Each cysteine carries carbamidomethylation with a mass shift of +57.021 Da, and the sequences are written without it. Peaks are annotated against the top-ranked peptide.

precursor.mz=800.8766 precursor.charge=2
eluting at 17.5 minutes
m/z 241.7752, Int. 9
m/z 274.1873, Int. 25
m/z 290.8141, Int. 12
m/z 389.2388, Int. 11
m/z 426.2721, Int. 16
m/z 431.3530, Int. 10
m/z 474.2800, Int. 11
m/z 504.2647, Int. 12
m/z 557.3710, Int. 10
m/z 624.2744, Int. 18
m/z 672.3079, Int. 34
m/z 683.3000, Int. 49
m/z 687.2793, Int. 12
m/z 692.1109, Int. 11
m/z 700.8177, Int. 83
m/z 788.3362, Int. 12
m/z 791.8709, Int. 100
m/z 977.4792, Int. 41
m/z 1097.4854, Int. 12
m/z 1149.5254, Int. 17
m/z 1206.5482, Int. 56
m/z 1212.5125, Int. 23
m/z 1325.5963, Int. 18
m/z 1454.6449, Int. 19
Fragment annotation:
389.2388 → y3 +LEK
504.2647 → y4 +D
977.4792 → y9
1149.5254 → y11 +GD
1206.5482 → y12 +G
672.3079 → y13^2 +H
700.8177 → y14^2 +G
624.2744 → b7
1097.4854 → b12
1212.5125 → b13 +D
1325.5963 → b14 +L
1454.6449 → b15 +E
791.8709 → parent-18^2
First choice: TVGHGGDSGSIEDLEK - high, 99%
Mods: none
Formula: C65H105N19O28
Share of listed intensity explained: 71%
Precursor neutral mass: 1599.739 Da

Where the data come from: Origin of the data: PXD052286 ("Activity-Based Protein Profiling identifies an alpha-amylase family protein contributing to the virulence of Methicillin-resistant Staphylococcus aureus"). The sample analysed here came from Staphylococcus aureus. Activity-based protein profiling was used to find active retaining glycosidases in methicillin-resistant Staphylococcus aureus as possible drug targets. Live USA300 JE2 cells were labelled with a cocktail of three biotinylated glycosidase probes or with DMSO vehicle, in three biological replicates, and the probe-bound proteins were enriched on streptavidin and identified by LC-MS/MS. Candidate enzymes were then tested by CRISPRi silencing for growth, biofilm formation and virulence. For digestion, trypsin was used. Which instrument and fragmentation? LTQ Orbitrap and CID.